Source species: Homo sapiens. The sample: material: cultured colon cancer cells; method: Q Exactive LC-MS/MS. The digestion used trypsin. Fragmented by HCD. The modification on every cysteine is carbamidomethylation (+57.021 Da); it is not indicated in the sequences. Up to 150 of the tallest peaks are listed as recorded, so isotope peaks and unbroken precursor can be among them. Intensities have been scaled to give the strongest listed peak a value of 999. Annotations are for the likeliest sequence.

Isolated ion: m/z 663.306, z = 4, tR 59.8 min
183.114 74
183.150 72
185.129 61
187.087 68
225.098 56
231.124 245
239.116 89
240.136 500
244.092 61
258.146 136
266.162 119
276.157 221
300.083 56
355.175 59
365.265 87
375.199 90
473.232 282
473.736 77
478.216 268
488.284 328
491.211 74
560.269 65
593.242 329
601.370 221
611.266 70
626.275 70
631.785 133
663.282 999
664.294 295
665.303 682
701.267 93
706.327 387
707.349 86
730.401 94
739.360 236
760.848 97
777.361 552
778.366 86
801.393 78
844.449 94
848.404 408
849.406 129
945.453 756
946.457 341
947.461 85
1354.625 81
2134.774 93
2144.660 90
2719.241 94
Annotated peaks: [(276.157, "y2 +EK"), (478.216, "y4 +SD"), (593.242, "y5 +D"), (706.327, "y6 +L"), (777.361, "y7 +A"), (848.404, "y8 +A"), (945.453, "y9 +P"), (473.232, "y9(2+)"), (266.162, "b2 +KH"), (626.275, "b5 +CEA"), (739.360, "b6 +L"), (258.146, "y2-H2O"), (185.129, "int. AL"), (240.136, "int. PAA"), (355.175, "int. WPA"), (473.736, "y9(2+) M+1"), (778.366, "y7 M+1"), (849.406, "y8 M+1"), (946.457, "y9 M+1"), (947.461, "y9 M+2")]
Candidates:
- KHCEALKDFCTEWPAALDSDEK - probable
Mods: only the fixed ones
Elemental formula: C114H172N30O39S2
Source protein: Small ribosomal subunit protein mS35 (MRPS35, P82673)
Order taken from the database: K1-H2, C3-A5, K7-W13, S19-D20, E21-K22